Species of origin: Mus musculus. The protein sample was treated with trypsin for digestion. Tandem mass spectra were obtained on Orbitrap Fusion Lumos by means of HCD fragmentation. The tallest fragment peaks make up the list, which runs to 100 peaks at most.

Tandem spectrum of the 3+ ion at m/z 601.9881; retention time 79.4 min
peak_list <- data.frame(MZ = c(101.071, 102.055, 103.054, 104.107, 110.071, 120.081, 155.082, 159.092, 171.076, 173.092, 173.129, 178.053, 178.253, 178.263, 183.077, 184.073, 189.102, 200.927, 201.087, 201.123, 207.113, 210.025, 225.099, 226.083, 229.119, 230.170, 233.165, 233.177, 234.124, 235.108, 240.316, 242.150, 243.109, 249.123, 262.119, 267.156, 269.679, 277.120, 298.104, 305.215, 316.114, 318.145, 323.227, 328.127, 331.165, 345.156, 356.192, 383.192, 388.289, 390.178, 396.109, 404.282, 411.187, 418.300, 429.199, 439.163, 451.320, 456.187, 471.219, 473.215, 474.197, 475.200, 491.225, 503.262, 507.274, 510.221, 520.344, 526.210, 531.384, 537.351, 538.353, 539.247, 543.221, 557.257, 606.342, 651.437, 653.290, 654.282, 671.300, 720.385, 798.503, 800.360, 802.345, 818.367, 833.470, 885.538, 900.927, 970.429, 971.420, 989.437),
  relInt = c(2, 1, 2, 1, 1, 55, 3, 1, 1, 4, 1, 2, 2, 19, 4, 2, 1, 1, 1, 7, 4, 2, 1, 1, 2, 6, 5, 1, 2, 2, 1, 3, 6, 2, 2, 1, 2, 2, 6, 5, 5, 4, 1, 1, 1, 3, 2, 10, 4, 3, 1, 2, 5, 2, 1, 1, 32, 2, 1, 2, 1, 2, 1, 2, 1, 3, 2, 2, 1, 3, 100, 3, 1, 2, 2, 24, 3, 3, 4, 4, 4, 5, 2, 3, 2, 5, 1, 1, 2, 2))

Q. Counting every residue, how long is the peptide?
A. Its length is 13 residues.

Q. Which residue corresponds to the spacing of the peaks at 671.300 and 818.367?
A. Spacing 147.067 -> phenylalanine (F), residue mass 147.068.

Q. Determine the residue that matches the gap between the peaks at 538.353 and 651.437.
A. Gap of 113.084 observed, consistent with residue mass 113.084 for leucine or isoleucine (L/I).

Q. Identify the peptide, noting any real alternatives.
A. EADIQNFTSFISK(+304.21)
Certainty: 99%

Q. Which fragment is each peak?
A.
mz,ion
451.320,y1 +K(+304.21)
538.353,y2 +S
269.679,y2++
651.437,y3 +I
798.503,y4 +F
885.538,y5 +S
201.087,b2 +EA
316.114,b3 +D
429.199,b4 +I
557.257,b5 +Q
671.300,b6 +N
818.367,b7 +F
520.344,y2-H2O
183.077,b2-H2O
298.104,b3-H2O
411.187,b4-H2O
539.247,b5-H2O
653.290,b6-H2O
800.360,b7-H2O
102.055,a1
173.092,a2
173.129,int IS-CO
201.123,int IS
207.113,int SF-CO
229.119,int DI
234.124,int NF-CO
235.108,int SF
242.150,int IQ
243.109,int QN
249.123,int FT
262.119,int NF
356.192,int IQN
390.178,int QNF
471.219,int DIQN
491.225,int QNFT
503.262,int IQNF
101.071,imm. Q
120.081,imm. F
305.215,tag ion

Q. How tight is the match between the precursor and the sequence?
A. With a calculated m/z of 601.9864, the error comes to +2.7 ppm.

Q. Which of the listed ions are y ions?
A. y1, y2, y3, y4 and y5.

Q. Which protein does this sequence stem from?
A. Enoyl-CoA delta isomerase 1, mitochondrial (Eci1, P42125), residues 258 to 270.